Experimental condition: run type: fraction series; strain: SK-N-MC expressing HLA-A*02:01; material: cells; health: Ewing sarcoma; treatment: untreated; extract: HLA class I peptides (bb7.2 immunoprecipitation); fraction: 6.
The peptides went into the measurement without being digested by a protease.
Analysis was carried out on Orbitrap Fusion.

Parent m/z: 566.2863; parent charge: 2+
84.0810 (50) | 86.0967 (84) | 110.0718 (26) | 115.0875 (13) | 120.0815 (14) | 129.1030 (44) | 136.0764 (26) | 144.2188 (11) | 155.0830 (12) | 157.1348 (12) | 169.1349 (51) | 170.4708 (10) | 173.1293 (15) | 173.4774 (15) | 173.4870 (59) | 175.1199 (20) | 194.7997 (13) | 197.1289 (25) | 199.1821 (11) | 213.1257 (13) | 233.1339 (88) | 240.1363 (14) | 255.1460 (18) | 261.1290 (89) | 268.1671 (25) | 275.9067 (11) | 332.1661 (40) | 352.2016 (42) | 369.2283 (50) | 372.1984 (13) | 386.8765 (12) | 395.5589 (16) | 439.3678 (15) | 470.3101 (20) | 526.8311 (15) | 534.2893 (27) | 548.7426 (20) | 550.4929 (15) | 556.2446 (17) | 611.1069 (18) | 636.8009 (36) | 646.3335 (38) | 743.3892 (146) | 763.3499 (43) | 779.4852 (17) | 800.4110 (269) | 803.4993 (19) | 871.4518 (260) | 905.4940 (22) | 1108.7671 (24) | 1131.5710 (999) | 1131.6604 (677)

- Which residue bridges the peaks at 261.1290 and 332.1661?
  The separation is 71.0371, consistent with alanine (A) at residue mass 71.0371.

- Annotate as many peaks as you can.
  prec = 1131.57 | y8 = 800.41 | y9 = 871.45 | y7 = 743.39 | b2 = 261.13 | a2 = 233.13 | imm. L/I = 86.10 | y3 = 369.23 | b8 = 763.35 | y3-NH3 = 352.20 | b3 = 332.17 | y6 = 646.33 | prec-CH4SO++ = 534.29 | imm. Y = 136.08 | b3-CH4SO = 268.17 | b2-CH4SO = 197.13 | y1 = 175.12 | y2-NH3 = 255.15 | y7++ = 372.20

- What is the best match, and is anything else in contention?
  M(+15.99)LAGPGGYPPR
Chance of being right: 0.99

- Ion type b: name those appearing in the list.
  b2, b3 and b8.